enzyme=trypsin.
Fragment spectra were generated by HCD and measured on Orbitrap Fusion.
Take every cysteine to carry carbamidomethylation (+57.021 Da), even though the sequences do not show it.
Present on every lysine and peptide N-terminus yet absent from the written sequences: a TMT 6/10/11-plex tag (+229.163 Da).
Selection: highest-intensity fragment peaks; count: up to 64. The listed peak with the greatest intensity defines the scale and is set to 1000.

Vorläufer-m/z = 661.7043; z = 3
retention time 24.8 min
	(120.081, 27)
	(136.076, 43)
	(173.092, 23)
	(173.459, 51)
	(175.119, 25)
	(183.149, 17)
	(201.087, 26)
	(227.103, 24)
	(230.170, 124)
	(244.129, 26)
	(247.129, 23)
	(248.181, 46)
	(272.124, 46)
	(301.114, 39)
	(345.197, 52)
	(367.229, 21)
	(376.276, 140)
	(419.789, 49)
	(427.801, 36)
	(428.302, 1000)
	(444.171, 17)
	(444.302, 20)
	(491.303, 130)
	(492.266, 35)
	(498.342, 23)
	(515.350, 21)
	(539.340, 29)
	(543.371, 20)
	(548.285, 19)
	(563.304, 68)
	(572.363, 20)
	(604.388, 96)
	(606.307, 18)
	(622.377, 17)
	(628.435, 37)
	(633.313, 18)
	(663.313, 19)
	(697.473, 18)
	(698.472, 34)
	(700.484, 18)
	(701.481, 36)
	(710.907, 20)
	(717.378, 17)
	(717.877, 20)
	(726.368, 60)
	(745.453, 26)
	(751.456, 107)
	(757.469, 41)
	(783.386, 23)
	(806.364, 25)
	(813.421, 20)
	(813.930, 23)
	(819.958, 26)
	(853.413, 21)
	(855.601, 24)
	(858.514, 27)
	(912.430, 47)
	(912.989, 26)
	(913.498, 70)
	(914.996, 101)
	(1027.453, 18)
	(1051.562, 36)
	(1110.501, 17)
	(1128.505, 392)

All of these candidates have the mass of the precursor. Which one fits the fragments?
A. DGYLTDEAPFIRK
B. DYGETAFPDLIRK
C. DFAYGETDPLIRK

Choice C, DFAYGETDPLIRK. How many b and y ions match? 3 for A, 3 for B and 12 for C.

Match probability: 0.99
Peak assignments: F immonium at 120.081; Y immonium at 136.076; whole tag at 230.170; b1+ at 345.197; y1+ at 376.276; y5-NH3++ at 419.789; y5++ at 428.302; b2+ at 492.266; y2-NH3+ at 515.350; b3+ at 563.304; y3-NH3+ at 628.435; y10++ at 710.907; b4+ at 726.368; b5+ at 783.386; y12++ at 819.958; y5+ at 855.601; b6+ at 912.430; b8-H2O+ at 1110.501; b8+ at 1128.505
Further peaks fit a co-eluting peptide: LTVVDTPGYGDAINCR (3+, m/z 660.67): y1+ at 175.119; b2+ at 444.302; b3+ at 543.371; y5+ at 633.313; b5+ at 757.469; b6+ at 858.514